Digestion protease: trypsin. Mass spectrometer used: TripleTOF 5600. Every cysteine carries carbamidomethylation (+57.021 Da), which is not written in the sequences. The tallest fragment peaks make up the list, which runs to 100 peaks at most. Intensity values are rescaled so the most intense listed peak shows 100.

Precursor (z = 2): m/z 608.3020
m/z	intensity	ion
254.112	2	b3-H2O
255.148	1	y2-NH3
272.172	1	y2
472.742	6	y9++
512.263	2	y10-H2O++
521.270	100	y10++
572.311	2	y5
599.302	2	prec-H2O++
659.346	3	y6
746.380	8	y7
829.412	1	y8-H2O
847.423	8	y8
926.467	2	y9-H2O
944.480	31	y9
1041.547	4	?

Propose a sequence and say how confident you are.
- SSPPTSSSVNPR (0.99)

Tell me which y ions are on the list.
y2, y5, y6, y7, y8, y9 and y10.

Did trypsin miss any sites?
Missed cleavages: none.

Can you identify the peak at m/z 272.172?
mz=272.172; ion=y2; description=the last 2 residues (PR), charge 1+

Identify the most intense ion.
m/z 521.270 = y10++; the last 10 residues (PPTSSSVNPR), charge 2+.